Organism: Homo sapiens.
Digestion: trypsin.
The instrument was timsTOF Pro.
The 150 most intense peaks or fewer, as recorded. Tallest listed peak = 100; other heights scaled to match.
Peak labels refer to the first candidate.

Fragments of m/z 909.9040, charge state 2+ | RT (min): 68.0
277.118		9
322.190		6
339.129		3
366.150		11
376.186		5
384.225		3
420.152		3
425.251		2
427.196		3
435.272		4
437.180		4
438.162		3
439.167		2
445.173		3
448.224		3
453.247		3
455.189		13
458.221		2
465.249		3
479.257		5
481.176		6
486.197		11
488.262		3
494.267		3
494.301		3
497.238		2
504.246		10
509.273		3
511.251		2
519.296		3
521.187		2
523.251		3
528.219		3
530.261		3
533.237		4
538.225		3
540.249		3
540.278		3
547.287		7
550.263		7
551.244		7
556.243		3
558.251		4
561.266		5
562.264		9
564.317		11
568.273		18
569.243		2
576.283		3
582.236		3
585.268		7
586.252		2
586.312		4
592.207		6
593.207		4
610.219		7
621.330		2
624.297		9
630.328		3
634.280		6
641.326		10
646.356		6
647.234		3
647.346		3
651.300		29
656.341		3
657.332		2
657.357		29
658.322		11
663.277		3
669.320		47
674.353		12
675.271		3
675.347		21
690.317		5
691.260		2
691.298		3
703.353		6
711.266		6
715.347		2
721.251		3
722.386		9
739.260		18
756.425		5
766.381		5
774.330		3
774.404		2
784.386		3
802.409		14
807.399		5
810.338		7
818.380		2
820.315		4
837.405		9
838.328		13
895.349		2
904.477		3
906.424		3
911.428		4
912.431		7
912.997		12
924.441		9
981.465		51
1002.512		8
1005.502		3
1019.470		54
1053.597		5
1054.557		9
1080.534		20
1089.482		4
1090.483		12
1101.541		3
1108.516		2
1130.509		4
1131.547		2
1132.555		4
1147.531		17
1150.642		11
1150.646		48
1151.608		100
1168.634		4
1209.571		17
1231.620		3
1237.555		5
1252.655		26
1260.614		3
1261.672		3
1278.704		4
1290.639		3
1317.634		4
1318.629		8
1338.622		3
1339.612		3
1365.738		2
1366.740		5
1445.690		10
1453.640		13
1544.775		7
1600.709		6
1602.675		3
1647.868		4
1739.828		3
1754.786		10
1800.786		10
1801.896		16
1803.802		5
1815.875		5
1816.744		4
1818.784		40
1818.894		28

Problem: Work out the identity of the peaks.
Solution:
y9: 981.465
parent: 1818.784
y10: 1080.534
b6: 739.260
y11: 1209.571
b7: 838.328
y13: 1453.640
y4: 564.317
b3: 366.150
y8: 924.441
y6: 722.386
y7: 837.405
b5: 610.219
y4-NH3: 547.287
a7: 810.338
y14: 1600.709
b4: 481.176
a6: 711.266
b5-H2O: 592.207
y2: 322.190
y3: 435.272
b7-H2O: 820.315
b5-H2O isotope: 593.207
b6-H2O: 721.251
y8-H2O: 906.424
y12: 1338.622
b7-CH4SO: 774.330
internal FDEE: 521.187
b8: 895.349

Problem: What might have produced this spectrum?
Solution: M(+15.99)AFDEEVGSDSAELFR
Probability: 0.99
Other candidates: n/a

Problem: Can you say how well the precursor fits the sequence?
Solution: The calculated value is m/z 909.8962, and the resulting error is +8.6 ppm.